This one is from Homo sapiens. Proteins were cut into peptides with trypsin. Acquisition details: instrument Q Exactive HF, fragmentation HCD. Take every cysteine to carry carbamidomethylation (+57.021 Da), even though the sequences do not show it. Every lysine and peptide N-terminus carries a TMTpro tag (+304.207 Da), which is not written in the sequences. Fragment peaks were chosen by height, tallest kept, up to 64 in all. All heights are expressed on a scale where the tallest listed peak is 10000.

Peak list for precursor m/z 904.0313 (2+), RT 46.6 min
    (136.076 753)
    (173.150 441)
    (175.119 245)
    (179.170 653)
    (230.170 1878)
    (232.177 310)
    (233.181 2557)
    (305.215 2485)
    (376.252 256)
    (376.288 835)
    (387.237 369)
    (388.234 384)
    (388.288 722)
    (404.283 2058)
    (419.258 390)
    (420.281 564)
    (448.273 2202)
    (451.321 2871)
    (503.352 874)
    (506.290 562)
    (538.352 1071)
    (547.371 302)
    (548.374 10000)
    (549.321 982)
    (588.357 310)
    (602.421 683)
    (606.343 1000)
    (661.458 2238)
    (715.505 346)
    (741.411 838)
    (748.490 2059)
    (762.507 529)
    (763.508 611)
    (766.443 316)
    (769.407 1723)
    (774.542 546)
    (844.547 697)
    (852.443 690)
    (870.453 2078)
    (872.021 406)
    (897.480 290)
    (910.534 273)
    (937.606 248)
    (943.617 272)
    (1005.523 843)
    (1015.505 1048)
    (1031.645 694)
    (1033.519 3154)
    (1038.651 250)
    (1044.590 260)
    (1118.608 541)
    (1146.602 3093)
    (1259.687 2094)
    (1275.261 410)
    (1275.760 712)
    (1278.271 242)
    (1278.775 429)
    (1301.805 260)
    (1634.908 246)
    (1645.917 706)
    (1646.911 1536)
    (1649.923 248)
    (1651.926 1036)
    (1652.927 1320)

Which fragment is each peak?
451.321	y1 +K
548.374	y2 +P
661.458	y3 +L
774.542	y4 +I
937.606	y5 +Y
1038.651	y6 +T
448.273	b1 +E[Methyl]
549.321	b2 +T
606.343	b3 +G
769.407	b4 +Y
870.453	b5 +T
1033.519	b6 +Y
1146.602	b7 +I
1259.687	b8 +L
852.443	b5-H2O
1015.505	b6-H2O
420.281	a1
741.411	a4
1005.523	a6
1118.608	a7
136.076	Imm-Y
305.215	cleaved tag

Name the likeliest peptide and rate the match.
E[Methyl]TGYTYILPK (prob. 90%)

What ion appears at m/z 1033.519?
m/z: 1033.519 | Ion: b6 | Description: the first 6 residues (ETGYTY), charge 1+

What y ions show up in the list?
y1, y2, y3, y4, y5 and y6.

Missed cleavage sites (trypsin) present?
None.